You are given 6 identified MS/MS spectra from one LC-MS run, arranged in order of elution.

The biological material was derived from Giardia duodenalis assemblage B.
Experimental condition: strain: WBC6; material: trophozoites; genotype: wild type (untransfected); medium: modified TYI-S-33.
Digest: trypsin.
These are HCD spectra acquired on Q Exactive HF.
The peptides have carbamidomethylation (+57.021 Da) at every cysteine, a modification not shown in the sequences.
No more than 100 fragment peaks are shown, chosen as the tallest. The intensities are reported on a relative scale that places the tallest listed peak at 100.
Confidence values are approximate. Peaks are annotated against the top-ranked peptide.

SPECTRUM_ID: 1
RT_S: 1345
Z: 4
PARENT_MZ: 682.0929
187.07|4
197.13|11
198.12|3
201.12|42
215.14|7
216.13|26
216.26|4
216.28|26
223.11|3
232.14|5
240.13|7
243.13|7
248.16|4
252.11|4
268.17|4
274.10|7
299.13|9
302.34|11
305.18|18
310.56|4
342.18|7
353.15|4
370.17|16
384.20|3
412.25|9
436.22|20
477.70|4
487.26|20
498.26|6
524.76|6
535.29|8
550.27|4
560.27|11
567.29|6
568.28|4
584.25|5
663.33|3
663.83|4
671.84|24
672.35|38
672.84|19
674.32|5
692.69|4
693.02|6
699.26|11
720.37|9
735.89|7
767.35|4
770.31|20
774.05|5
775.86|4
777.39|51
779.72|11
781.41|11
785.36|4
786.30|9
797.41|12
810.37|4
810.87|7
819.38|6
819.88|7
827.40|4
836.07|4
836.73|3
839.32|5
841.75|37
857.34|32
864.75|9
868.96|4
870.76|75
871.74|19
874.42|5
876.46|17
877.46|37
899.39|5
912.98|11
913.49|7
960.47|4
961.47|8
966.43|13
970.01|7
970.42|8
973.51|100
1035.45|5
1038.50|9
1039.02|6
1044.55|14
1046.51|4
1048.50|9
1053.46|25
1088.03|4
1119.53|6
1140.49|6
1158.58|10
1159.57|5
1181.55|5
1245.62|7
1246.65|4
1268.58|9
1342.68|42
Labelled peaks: 187.07: int. GE, 197.13: int. PV, 198.12: int. SK-H2O, 201.12: b2+, 216.13: int. SK, 240.13: b3-H2O+, 248.16: y2+, 268.17: int. APV, 274.10: int. SGE, 299.13: int. PSN, 305.18: y3+, 342.18: int. VGGQ, 370.17: int. PSNA, 412.25: int. PVSK, 436.22: y4+, 487.26: y10++, 535.29: y5+, 663.33: y14-NH3++, 663.83: y14-NH3++ 13C, 671.84: y14++, 672.35: y14++ 13C, 692.69: y21+++, 720.37: y7+, 735.89: y15++, 777.39: y8+, 779.72: y24+++, 841.75: y26+++, 868.96: y18-NH3++, 870.76: y27+++, 876.46: y9+, 877.46: y18++, 899.39: b9+, 912.98: y19++, 970.01: y20++, 970.42: b10+, 973.51: y10+, 1044.55: y11+, 1158.58: y12+, 1245.62: y13+, 1342.68: y14+
Plausible peptides:
- ISGESSSHNAPVSKPSNAPVGGQVMGTK as its M+2 isotope (almost certain, 99%)
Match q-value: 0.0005; Observed mass: 2724.342 Da (M+2 peak)

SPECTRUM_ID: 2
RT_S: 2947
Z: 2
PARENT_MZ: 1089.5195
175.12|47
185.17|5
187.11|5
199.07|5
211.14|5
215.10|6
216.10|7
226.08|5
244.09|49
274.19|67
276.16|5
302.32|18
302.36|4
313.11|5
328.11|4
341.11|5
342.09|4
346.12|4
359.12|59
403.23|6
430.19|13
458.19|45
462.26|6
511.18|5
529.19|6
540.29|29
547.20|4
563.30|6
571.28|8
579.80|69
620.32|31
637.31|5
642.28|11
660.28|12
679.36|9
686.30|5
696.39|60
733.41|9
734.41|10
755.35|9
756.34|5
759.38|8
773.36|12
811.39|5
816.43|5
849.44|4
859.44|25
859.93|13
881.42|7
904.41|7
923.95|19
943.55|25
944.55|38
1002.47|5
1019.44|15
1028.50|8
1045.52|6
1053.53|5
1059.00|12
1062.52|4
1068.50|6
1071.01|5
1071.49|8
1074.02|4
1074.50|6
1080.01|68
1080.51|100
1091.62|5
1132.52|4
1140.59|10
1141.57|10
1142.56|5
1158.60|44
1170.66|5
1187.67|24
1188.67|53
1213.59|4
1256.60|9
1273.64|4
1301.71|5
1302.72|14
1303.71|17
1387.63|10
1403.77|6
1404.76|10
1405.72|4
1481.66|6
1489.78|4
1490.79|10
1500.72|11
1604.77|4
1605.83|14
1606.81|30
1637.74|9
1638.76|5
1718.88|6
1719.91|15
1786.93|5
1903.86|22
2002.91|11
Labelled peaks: 175.12: y1+, 274.19: y2+, 313.11: b4-H2O+, 328.11: int. SEE-H2O, 346.12: int. SEE, 403.23: y3+, 529.19: b6-H2O+, 540.29: y4+, 547.20: b6+, 571.28: y9-NH3++, 579.80: y9++, 637.31: y10++, 642.28: b7-H2O+, 660.28: b7+, 679.36: y5-NH3+, 696.39: y5+, 755.35: b8-H2O+, 759.38: y12++, 773.36: b8+, 859.44: y14++, 881.42: y7-NH3+, 904.41: b9+, 923.95: y15++, 1019.44: b10+, 1028.50: y8-NH3+, 1045.52: y8+, 1080.01: precursor-H2O++, 1080.51: precursor-NH3++, 1132.52: b11+, 1140.59: y9-H2O+, 1141.57: y9-NH3+, 1158.60: y9+, 1256.60: y10-NH3+, 1273.64: y10+, 1387.63: y11-NH3+, 1481.66: b14+, 1500.72: y12-NH3+, 1637.74: b15+, 1903.86: b17+, 2002.91: b18+
Plausible peptides:
- GGSEESLLMDLFSDRHEVR as its M+1 isotope (almost certain, 99%)
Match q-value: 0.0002; Observed mass: 2177.024 Da (M+1 peak)

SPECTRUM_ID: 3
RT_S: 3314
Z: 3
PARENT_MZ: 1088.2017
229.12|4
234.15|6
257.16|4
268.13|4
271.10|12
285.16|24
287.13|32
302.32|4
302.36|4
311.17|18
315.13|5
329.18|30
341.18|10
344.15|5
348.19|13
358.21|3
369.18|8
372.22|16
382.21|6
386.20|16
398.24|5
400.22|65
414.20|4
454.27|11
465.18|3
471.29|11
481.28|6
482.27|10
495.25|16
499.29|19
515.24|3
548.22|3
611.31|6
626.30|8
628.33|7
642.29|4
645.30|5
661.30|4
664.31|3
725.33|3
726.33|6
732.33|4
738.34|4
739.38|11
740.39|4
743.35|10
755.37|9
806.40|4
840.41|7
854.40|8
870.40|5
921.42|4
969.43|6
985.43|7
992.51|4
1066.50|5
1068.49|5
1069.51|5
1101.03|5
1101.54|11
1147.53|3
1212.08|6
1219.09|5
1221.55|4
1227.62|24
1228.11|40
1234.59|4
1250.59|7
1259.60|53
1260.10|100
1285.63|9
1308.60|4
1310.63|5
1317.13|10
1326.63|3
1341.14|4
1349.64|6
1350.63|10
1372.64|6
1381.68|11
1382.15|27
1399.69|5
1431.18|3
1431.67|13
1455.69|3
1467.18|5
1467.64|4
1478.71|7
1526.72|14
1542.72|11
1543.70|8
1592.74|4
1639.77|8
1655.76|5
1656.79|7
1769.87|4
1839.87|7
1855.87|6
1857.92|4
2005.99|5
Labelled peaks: 234.15: y2+, 285.16: int. NAV, 287.13: int. TNA, 311.17: b3-H2O+, 329.18: b3+, 344.15: int. VED, 348.19: y3+, 372.22: a4+, 382.21: b4-H2O+, 386.20: int. TNAV, 400.22: b4+, 414.20: int. NAVE, 471.29: a5+, 481.28: b5-H2O+, 482.27: b5-NH3+, 495.25: y4+, 499.29: b5+, 611.31: b6-NH3+, 626.30: y5+, 628.33: b6+, 726.33: b7-NH3+, 739.38: y6+, 743.35: b7+, 840.41: b8+, 854.40: y7+, 969.43: y8+, 1068.49: y9+, 1101.03: y19++, 1250.59: y22-H2O++, 1259.60: y22++, 1260.10: y22++ 13C, 1308.60: b12+, 1310.63: y11+, 1317.13: y23++, 1349.64: y24-CH4SO++, 1372.64: y24-H2O++, 1381.68: y24++, 1431.18: y25++, 1526.72: y13+, 1639.77: y14+
Plausible peptides:
- LTNAVEDPGYM(ox)TLSLISENKVDDLMFNSK as its M+2 isotope (almost certain, 98%)
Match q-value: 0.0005; Observed mass: 3261.583 Da (M+2 peak)

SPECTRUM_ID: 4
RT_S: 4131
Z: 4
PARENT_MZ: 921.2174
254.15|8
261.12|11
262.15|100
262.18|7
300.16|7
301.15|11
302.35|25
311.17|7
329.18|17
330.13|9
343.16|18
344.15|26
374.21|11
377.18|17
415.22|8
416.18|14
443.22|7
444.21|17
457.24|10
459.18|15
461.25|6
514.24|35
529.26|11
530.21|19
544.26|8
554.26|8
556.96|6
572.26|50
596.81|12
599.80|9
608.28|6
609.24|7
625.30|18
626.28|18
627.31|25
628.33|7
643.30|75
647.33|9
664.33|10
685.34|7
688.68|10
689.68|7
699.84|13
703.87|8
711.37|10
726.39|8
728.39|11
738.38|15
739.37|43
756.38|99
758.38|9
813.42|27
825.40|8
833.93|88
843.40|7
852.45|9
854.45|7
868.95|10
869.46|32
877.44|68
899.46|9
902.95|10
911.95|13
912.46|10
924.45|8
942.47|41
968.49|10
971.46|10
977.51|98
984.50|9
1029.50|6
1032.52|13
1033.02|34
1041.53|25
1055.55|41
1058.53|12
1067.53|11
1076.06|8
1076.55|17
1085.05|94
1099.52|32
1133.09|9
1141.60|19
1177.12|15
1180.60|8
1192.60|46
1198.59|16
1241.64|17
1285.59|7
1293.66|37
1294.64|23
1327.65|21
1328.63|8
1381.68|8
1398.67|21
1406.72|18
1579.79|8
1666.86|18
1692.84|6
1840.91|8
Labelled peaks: 261.12: int. PY, 262.15: y2+, 300.16: int. VEA, 301.15: int. TQA, 311.17: int. LSQ-H2O, 329.18: int. LSQ, 330.13: int. DDV, 343.16: b3+, 344.15: int. LDD, 374.21: int. PYL, 377.18: y3+, 416.18: int. DTQA, 443.22: int. LDDV, 444.21: b4+, 514.24: y4+, 554.26: b5-H2O+, 572.26: b5+, 596.81: y10++, 625.30: b6-H2O+, 626.28: b6-NH3+, 627.31: y5+, 643.30: b6+, 647.33: y11++, 703.87: y12++, 726.39: y6+, 728.39: a7+, 738.38: b7-H2O+, 739.37: b7-NH3+, 756.38: b7+, 813.42: y7+, 833.93: y14++, 852.45: b8-NH3+, 868.95: y15-NH3++, 869.46: b8+, 877.44: y15++, 899.46: y24+++, 911.95: y16-H2O++, 912.46: y16-NH3++, 924.45: y8-H2O+, 942.47: y8+, 968.49: y17-H2O++, 977.51: y17++, 984.50: b9+, 1032.52: y18-H2O++, 1033.02: y18-NH3++, 1041.53: y18++, 1055.55: y9+, 1076.06: y19-H2O++, 1076.55: y19-NH3++, 1085.05: y19++, 1099.52: b10+, 1133.09: y20-NH3++, 1141.60: y20++, 1177.12: y21++, 1180.60: b11-H2O+, 1192.60: y10+, 1198.59: b11+, 1241.64: y22++, 1293.66: y11+, 1327.65: b12+, 1398.67: b13+, 1406.72: y12+, 1666.86: y14+, 1840.91: y16+
Plausible peptides:
- LNDTQAILDDVEALSQLSSPYLTHLESVIHDSR as its M+2 isotope (almost certain, 99%)
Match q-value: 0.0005; Observed mass: 3680.840 Da (M+2 peak)

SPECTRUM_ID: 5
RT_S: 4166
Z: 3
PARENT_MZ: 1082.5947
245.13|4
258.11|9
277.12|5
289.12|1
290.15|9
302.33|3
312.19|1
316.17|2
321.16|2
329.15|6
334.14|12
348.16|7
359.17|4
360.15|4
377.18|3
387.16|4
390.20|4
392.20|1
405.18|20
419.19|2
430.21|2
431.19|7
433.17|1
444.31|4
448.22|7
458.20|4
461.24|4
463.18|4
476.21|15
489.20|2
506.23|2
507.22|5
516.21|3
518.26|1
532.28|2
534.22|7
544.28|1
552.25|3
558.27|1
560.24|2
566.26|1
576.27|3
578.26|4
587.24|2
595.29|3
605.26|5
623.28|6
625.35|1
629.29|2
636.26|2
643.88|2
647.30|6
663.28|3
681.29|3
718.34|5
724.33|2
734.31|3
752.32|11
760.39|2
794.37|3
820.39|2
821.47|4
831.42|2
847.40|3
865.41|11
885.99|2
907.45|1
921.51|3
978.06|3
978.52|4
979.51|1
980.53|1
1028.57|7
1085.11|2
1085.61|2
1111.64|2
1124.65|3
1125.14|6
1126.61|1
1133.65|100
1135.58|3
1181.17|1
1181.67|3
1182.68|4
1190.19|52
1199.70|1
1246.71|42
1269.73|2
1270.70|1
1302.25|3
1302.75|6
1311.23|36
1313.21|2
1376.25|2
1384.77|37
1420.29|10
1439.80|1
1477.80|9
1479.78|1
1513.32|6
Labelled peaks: 258.11: int. ADA, 277.12: int. FE, 290.15: b3+, 312.19: int. PLT, 334.14: int. FAD, 348.16: int. AFE, 377.18: a4+, 387.16: b4-H2O+, 390.20: int. FEI, 405.18: b4+, 444.31: y3+, 448.22: a5+, 458.20: b5-H2O+, 461.24: int. AFEI, 463.18: int. DAFE, 476.21: b5+, 595.29: a6+, 623.28: b6+, 625.35: int. PLTLAE, 643.88: y11++, 724.33: a7+, 734.31: b7-H2O+, 752.32: b7+, 821.47: y15++, 847.40: b8-H2O+, 865.41: b8+, 885.99: y16++, 921.51: y17++, 978.06: y18++, 1028.57: y19++, 1085.11: y20++, 1085.61: y9-NH3+, 1124.65: y21-H2O++, 1125.14: y21-NH3++, 1133.65: y21++, 1181.17: y22-H2O++, 1181.67: y22-NH3++, 1182.68: y10-NH3+, 1190.19: y22++, 1199.70: y10+, 1246.71: y23++, 1269.73: y11-NH3+, 1302.25: y24-H2O++, 1302.75: y24-NH3++, 1311.23: y24++, 1376.25: y25-NH3++, 1384.77: y25++, 1420.29: y26++, 1439.80: y13-NH3+, 1477.80: y27++, 1513.32: y28++
Plausible peptides:
- AFADAFEIIPLTLAENAGLSPITTLTELRR as its M+2 isotope (almost certain, 99%)
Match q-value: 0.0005; Observed mass: 3244.762 Da (M+2 peak)

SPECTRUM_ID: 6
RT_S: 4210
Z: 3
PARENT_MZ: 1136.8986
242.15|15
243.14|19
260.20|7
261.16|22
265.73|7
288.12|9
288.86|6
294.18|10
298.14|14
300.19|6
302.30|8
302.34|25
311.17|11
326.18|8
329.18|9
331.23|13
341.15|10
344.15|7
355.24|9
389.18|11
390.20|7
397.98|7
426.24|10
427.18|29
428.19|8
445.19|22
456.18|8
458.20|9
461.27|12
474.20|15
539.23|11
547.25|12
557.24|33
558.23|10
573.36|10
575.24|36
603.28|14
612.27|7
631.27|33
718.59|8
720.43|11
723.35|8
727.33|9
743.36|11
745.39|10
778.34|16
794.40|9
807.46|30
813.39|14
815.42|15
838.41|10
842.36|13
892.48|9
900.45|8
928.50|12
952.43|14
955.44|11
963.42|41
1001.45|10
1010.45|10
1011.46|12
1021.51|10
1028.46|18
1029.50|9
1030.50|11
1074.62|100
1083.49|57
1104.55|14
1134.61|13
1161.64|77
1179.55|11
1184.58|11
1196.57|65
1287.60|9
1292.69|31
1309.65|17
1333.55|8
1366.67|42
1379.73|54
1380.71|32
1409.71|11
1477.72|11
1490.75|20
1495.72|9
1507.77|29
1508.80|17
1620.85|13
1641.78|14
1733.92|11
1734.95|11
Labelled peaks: 260.20: y2+, 288.12: b3+, 311.17: int. QLS-H2O, 329.18: int. QLS, 331.23: y3+, 344.15: int. DDI, 355.24: int. IQL, 389.18: int. TWT, 390.20: int. FLE, 456.18: b4-H2O+, 474.20: b4+, 547.25: a5+, 557.24: b5-H2O+, 573.36: y5+, 575.24: b5+, 720.43: y6+, 745.39: y14-H2O++, 807.46: y7+, 1074.62: y10+, 1161.64: y11+, 1292.69: y12+, 1379.73: y13+, 1490.75: y14-NH3+, 1507.77: y14+, 1620.85: y15+, 1733.92: y16+
Plausible peptides:
- ADTWTP(ox)DQLSADDIQLLQSMSPAVSFLEALK as its M+2 isotope (highly likely, 90%)
- ADTWTPDQLSADDIQLLQSM(ox)SPAVSFLEALK as its M+2 isotope (less likely, 5%)
Observed mass: 3407.674 Da (M+2 peak)